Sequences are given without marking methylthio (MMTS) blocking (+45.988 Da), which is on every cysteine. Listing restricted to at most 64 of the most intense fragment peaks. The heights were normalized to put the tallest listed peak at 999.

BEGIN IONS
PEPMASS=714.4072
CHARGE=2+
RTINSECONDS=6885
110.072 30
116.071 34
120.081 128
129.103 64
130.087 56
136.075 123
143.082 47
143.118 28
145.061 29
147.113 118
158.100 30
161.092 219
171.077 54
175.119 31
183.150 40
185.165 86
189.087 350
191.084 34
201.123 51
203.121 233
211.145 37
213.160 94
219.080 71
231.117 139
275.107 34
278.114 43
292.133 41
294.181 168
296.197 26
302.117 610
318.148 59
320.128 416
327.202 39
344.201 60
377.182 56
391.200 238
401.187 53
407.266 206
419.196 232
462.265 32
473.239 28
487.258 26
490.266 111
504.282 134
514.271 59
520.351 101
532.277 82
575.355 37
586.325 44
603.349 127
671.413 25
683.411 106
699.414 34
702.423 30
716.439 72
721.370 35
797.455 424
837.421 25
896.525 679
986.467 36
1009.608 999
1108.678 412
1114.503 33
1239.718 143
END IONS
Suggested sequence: TSMVLVNYLLFK
Confidence in the match: 99%
Modified residues: none
Theoretical neutral mass: 1426.7894 Da
Precursor error: +7.3 ppm
Bonds covered: 10 of 11
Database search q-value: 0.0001
Order not shown by the fragments: T1-S2
Fragment ions: y1 at 147.113, y2 at 294.181, y3 at 407.266, y4 at 520.351, y5 at 683.411, y6 at 797.455, y7 at 896.525, y8 at 1009.608, y9 at 1108.678, y10 at 1239.718, b2 at 189.087, b3 at 320.128, b4 at 419.196, b5 at 532.277, y1-H2O at 129.103, y1-NH3 at 130.087, b2-H2O at 171.077, b3-H2O at 302.117, b4-H2O at 401.187, b5-H2O at 514.271, a2 at 161.092, a3 at 292.133, a4 at 391.200, a5 at 504.282, int(VL-CO) at 185.165, int(SM-CO) at 191.084, int(MV-CO) at 203.121, int(VL) at 213.160, int(SM) at 219.080, int(MV) at 231.117, int(NY) at 278.114, int(SMV) at 318.148, int(LVN) at 327.202, int(MVL) at 344.201, int(VNY) at 377.182, int(LVNY) at 490.266, Imm-F at 120.081, Imm-Y at 136.075

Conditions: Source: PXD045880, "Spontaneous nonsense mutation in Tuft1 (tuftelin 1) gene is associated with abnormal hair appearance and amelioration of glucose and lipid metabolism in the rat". The sample comes from Rattus norvegicus. Peptides were produced with trypsin as the protease. The peptide ions were fragmented by HCD; the mass spectrometer was Orbitrap Exploris 480.